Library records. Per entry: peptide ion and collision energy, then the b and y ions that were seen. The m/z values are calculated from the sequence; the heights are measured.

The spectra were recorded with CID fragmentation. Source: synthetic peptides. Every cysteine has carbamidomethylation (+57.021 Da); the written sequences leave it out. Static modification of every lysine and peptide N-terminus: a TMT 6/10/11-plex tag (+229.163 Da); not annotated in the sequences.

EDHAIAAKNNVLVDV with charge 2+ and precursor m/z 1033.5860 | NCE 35
359.213=3 [b1]
474.240=23 [b2]
611.299=6 [b3]
647.880=5 [b8^2]
682.336=10 [b4]
704.901=4 [b9^2]
728.440=1 [y12^2]
761.923=25 [b10^2]
795.420=10 [b5]
811.457=44 [b11^2]
854.483=2 [y14^2]
866.457=7 [b6]
867.999=62 [b12^2]
917.533=54 [b13^2]
937.494=6 [b7]
975.046=100 [b14^2]
1129.678=4 [y8]
1200.715=5 [y9]
1271.752=8 [y10]
1294.752=2 [b8]
1384.836=4 [y11]
1455.873=3 [y12]
1592.932=12 [y13]

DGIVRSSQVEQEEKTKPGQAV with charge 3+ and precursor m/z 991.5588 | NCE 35
345.197=20 [b1]
402.219=7 [b2]
471.256=27 [y5]
472.772=13 [b7^2]
515.303=13 [b3]
614.371=13 [b4]
643.913=40 [y8^2]
650.857=27 [b10^2]
708.435=40 [y9^2]
714.886=20 [b11^2]
770.472=13 [b5]
772.956=13 [y10^2]
779.407=20 [b12^2]
828.514=100 [y6]
836.985=40 [y11^2]
843.928=47 [b13^2]
901.507=20 [y12^2]
929.562=60 [y7]
944.536=7 [b7]
951.041=27 [y13^2]
1022.557=33 [b14^2]
1058.586=13 [y15^2]
1072.595=13 [b8]
1102.102=20 [y16^2]
1171.663=13 [b9]
1180.153=7 [y17^2]
1229.687=20 [y18^2]
1251.710=80 [b16^2]
1286.229=7 [y19^2]
1286.820=20 [y8]
1300.706=27 [b10]
1314.740=33 [y20^2]
1415.862=7 [y9]
1557.807=20 [b12]
1686.850=13 [b13]

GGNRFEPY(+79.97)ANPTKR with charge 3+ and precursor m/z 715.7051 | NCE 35
266.692=1 [y2^2]
287.192=1 [b1]
307.682=10 [b4^2]
344.213=2 [b2]
365.742=4 [y4^2]
381.216=5 [b5^2]
422.764=3 [y5^2]
445.738=100 [b6^2]
458.256=4 [b3]
494.264=1 [b7^2]
532.377=3 [y2]
579.797=8 [y7^2]
614.357=3 [b4]
615.779=3 [b8^2]
628.323=33 [y8^2]
633.424=2 [y3]
651.297=5 [b9^2]
692.845=3 [y9^2]
708.319=2 [b10^2]
730.477=5 [y4]
761.426=4 [b5]
766.379=4 [y10^2]
844.520=3 [y5]
890.468=21 [b6]
901.451=1 [y12^2]
915.557=2 [y6]
929.962=2 [y13^2]
985.998=7 [b13^2]
987.521=4 [b7]
1158.587=5 [y7]
1255.640=25 [y8]
1415.631=1 [b10]